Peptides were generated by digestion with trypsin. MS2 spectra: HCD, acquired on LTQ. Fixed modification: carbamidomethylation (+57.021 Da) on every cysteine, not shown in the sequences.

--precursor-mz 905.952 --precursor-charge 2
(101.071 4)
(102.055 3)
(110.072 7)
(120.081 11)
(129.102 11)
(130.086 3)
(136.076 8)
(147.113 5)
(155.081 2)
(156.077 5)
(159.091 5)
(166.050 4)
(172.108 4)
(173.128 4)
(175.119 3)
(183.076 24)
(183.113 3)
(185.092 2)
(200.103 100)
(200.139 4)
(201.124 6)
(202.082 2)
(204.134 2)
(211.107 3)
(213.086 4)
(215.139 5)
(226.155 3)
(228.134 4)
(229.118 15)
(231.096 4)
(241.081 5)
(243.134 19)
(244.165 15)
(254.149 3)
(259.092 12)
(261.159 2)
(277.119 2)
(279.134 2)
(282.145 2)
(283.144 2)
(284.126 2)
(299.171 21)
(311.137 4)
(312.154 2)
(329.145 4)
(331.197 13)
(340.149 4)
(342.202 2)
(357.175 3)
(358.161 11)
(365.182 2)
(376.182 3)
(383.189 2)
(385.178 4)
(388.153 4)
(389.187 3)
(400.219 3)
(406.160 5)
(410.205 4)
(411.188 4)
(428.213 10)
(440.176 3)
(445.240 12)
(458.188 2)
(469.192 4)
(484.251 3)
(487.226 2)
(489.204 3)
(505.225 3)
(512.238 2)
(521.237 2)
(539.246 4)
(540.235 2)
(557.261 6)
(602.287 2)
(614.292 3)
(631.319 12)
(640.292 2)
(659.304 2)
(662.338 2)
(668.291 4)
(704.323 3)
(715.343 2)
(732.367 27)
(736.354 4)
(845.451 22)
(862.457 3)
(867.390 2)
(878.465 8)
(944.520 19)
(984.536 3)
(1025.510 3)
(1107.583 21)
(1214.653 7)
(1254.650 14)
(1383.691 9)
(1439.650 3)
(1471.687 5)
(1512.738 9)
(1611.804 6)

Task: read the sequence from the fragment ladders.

Neutral precursor mass: 1809.889 Da, from m/z 905.952 at charge 2+.

Beginning at water plus a proton (19.018), read the y ions from the C-terminus:
y1 147.113: +128.095 = K
y2 244.165: +97.052 = P
y3 331.197: +87.032 = S
y4 445.240: +114.043 = N
y5 631.319: +186.079 = W
y6 732.367: +101.048 = T
y7 845.451: +113.084 = L/I
y8 944.520: +99.069 = V
y9 1107.583: +163.063 = Y
y10 1254.650: +147.067 = F
y11 1383.691: +129.041 = E
y12 1512.738: +129.047 = E
y13 1611.804: +99.066 = V
End of the y ladder to MH+: 199.09 = maybe A + Q; order not shown

Reading the b ions from the N-terminus, with a proton (1.007) as the start:
b2 200.103: +199.096 = maybe A + Q; order not shown
b3 299.171: +99.068 = V
b4 428.213: +129.042 = E
b5 557.261: +129.048 = E
b6 704.323: +147.062 = F
b7 867.390: +163.067 = Y

Result: {199.096}VEEFYVLTWNSPK, incomplete where a mass is shown. Read L as L or I.

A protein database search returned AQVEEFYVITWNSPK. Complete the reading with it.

199.096 = AQ (calculated 199.096)
The whole peptide comes to 1809.894 Da, against 1809.889 measured.

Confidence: very high
Annotation: 147.113: y1, 244.165: y2, 331.197: y3, 445.240: y4, 631.319: y5, 732.367: y6, 845.451: y7, 944.520: y8, 1107.583: y9, 1254.650: y10, 1383.691: y11, 1512.738: y12, 1611.804: y13, 200.103: b2, 299.171: b3, 428.213: b4, 557.261: b5, 704.323: b6, 867.390: b7, 129.102: y1-H2O, 130.086: y1-NH3, 226.155: y2-H2O, 614.292: y5-NH3, 715.343: y6-NH3, 183.076: b2-NH3, 282.145: b3-NH3, 410.205: b4-H2O, 411.188: b4-NH3, 539.246: b5-H2O, 540.235: b5-NH3, 172.108: a2, 400.219: a4, 185.092: int SP, 200.139: int QV-CO, 201.124: int VE-CO, 202.082: int NS, 211.107: int VE-H2O, 215.139: int IT, 228.134: int QV, 229.118: int VE, 231.096: int EE-CO, 241.081: int EE-H2O, 259.092: int EE, 277.119: int EF, 283.144: int FY-CO, 311.137: int FY, 340.149: int VEE-H2O, 357.175: int QVE, 358.161: int VEE, 388.153: int EEF-H2O, 406.160: int EEF, 505.225: int VEEF, 101.071: imm Q, 102.055: imm E, 120.081: imm F, 136.076: imm Y, 159.091: imm W